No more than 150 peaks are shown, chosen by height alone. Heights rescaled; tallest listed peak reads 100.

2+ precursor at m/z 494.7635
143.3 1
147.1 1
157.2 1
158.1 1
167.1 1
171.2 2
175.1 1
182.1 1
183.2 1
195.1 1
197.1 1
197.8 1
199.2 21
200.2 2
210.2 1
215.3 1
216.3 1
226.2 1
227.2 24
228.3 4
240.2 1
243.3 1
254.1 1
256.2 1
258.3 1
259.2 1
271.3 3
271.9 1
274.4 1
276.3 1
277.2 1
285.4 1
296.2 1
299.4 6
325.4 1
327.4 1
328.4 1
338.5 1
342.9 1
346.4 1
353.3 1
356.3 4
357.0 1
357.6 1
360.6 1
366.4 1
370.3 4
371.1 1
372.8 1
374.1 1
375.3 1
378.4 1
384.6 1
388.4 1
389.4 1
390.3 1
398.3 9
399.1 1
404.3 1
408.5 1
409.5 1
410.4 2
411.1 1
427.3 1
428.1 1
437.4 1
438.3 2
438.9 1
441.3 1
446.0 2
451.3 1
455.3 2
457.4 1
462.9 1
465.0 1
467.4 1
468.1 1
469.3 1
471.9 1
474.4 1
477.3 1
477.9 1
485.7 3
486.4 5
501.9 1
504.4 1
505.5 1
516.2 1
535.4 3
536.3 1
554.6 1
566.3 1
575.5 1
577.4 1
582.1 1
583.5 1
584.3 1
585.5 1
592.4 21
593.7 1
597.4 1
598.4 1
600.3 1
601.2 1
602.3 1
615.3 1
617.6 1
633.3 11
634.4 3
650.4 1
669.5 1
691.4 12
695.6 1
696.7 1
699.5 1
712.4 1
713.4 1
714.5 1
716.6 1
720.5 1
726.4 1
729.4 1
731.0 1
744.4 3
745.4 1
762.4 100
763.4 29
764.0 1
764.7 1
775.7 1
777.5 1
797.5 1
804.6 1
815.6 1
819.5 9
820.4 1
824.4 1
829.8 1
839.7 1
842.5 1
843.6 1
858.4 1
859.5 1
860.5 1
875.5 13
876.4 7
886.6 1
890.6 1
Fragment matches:
y5	633.3
y6 +E	762.4
y7 +L	875.5
y7(2+)	438.3
b2 +IL	227.2
b3 +E	356.3
y6-H2O	744.4
a2	199.2
precursor-H2O(2+)	485.7
y5 isotope	634.4
y6-H2O isotope	745.4
y6 isotope	763.4
y7 isotope	876.4
Proposed peptides:
- ILEEDLEK	99%
Monoisotopic mass: 987.5124 Da | Precursor error: +0.0 ppm | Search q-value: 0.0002 | Neutral mass: 987.512 Da | Order not shown by the fragments: E4-K8

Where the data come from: Species listed for the study: Bathymodiolus thermophilus and Bathymodiolus azoricus. Sample details: material: gill tissue. Proteins were digested with trypsin. Expect fragment mass errors of up to 0.5 m/z.